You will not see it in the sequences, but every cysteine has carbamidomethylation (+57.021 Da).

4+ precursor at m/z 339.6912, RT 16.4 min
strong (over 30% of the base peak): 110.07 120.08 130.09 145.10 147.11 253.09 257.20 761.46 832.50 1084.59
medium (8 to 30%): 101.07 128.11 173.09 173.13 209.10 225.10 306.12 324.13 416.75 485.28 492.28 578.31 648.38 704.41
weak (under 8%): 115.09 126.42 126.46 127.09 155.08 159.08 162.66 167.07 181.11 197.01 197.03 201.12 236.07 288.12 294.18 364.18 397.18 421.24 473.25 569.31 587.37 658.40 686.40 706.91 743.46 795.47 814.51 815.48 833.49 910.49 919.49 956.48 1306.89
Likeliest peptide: VTADHALRPTFK
P(correct): 0.99
PTMs: none; Calculated monoisotopic mass: 1354.7357 Da; Precursor mass error: -0.0 ppm; Matched intensity: 73%
Peak assignments:
- 110.07: Imm-H
- 120.08: Imm-F
- 130.09: y1-NH3+
- 145.10: internal TA-CO
- 147.11: y1+
- 155.08: internal TA-H2O
- 173.09: internal TA
- 173.13: a2+
- 181.11: internal HA-CO
- 201.12: b2+
- 209.10: internal HA
- 225.10: internal DH-CO
- 253.09: internal DH
- 294.18: y2+
- 324.13: internal ADH
- 416.75: y7++
- 485.28: y8++
- 492.28: y4+
- 569.31: y10-H2O++
- 578.31: y10++
- 648.38: y5+
- 743.46: y6-H2O+
- 761.46: y6+
- 815.48: y7-NH3+
- 832.50: y7+
- 1084.59: y9+

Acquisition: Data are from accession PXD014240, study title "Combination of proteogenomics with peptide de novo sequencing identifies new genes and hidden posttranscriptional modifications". Sample from Sordaria macrospora. Cleaved with trypsin.